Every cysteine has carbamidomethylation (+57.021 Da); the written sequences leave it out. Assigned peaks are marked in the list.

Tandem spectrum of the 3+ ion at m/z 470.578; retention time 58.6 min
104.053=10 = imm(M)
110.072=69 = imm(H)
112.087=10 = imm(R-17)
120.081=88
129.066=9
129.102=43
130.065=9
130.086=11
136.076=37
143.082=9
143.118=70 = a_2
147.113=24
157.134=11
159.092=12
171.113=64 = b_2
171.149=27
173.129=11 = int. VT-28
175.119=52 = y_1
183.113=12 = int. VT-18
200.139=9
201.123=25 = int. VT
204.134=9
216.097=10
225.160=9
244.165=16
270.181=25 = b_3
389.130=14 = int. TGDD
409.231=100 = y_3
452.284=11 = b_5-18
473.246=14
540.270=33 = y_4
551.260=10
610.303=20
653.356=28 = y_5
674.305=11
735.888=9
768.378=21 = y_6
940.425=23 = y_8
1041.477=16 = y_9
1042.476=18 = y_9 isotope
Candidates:
#1 VAVVTGDDLMPHR	0.99
Elemental formula: C60H100N18O19S
Theoretical neutral mass: 1408.7133 Da
Bonds covered: 9 of 12
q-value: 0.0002
Source protein: Uncharacterized protein (lratb.1, A0A8P4G4U9)
Residues: 153-165
Protein's organism: Dicentrarchus labrax

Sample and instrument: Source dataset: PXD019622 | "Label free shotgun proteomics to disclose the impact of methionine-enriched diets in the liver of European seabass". Organism(s): Dicentrarchus labrax. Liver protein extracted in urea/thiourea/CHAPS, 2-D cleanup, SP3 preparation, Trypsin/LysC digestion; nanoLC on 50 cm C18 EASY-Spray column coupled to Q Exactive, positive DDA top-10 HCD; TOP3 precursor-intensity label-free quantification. The sample: material: liver; time: 85 days of feeding. Digestion: trypsin. Run on Q Exactive.